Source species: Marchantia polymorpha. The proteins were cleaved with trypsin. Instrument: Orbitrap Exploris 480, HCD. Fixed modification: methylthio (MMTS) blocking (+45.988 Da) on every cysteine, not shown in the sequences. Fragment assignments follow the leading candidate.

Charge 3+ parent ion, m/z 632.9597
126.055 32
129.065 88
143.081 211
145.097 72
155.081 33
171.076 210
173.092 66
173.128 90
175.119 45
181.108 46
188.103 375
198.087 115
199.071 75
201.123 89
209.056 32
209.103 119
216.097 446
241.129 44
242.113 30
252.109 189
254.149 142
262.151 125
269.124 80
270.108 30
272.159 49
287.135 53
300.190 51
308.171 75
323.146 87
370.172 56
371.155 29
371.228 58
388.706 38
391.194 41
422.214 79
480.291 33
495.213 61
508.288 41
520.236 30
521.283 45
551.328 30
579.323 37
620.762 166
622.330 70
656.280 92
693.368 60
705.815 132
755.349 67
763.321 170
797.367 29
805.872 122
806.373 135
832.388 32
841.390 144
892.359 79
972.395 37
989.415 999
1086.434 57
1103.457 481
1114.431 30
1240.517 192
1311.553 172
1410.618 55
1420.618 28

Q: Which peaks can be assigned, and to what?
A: 145.097 [int(TA-CO)]; 155.081 [int(TA-H2O)]; 173.092 [int(TA)]; 173.128 [int(TV-CO)]; 175.119 [y1]; 181.108 [int(AH-CO)]; 188.103 [a2]; 198.087 [b2-H2O]; 199.071 [b2-NH3]; 201.123 [int(TV)]; 209.103 [int(AH)]; 216.097 [b2]; 252.109 [y4-NH3^2]; 254.149 [int(ATV-H2O)]; 262.151 [y2]; 269.124 [b3-H2O]; 270.108 [b3-NH3]; 272.159 [int(ATV)]; 287.135 [b3]; 300.190 [int(TVV)]; 308.171 [int(VAH)]; 323.146 [int(AHN)]; 370.172 [b4-H2O]; 371.155 [b4-NH3]; 371.228 [int(ATVV)]; 388.706 [b8-H2O^2]; 391.194 [y3]; 422.214 [int(VAHN)]; 495.213 [y8^2]; 520.236 [y4]; 620.762 [y10^2]; 656.280 [y11^2]; 705.815 [y12^2]; 755.349 [y13^2]; 763.321 [y6]; 797.367 [y14-NH3^2]; 805.872 [y14^2]; 806.373 [y14^2 13C]; 832.388 [y15-H2O^2]; 841.390 [y15^2]; 892.359 [y7]; 972.395 [y8-NH3]; 989.415 [y8]; 1086.434 [y9-NH3]; 1103.457 [y9]; 1240.517 [y10]; 1311.553 [y11]; 1410.618 [y12]

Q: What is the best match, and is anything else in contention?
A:
1) NTATVVAHNPEENEESR | 0.99

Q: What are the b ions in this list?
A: b2 and b3.

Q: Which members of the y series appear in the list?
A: y1, y2, y3, y4, y6, y7, y8, y9, y10, y11, y12, y13, y14 and y15.